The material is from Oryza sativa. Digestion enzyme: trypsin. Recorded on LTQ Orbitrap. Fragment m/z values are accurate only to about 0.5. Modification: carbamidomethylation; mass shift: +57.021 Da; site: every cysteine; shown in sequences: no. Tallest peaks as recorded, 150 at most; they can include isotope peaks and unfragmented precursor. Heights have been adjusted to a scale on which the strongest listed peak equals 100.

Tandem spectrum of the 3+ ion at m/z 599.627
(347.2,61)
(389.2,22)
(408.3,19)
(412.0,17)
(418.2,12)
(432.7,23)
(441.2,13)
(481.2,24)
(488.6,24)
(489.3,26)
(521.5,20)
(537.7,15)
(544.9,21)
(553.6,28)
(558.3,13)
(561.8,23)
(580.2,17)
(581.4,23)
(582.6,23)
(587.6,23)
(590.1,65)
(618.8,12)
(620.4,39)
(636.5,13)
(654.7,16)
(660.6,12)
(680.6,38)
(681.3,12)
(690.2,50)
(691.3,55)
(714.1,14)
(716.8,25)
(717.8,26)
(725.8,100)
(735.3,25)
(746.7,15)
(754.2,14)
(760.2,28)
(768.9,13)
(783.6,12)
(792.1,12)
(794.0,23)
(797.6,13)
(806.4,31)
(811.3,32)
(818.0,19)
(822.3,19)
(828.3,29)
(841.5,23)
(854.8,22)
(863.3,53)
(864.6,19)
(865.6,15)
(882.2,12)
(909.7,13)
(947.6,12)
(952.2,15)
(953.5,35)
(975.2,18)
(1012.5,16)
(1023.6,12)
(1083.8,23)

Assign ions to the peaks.
b14^2 725.8, y3 347.2, y7 691.3, b13^2 690.2, y6 620.4, y15^2 806.4, b8 828.3, y5 489.3, b10-H2O^2 544.9, y8 822.3, b12^2 654.7, y4 418.2

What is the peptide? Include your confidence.
NATNVEQAFMAMAASIK
Match confidence: 99%

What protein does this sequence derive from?
GTP-binding protein YPTM2 (Os02g0653800, B9F1F0), residues 154 to 170 (other genes whose proteins hold it: 1).

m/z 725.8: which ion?
Ion b14^2 is the peak at m/z 725.8: the first 14 residues (NATNVEQAFMAMAA), charge 2+.

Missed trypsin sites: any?
No.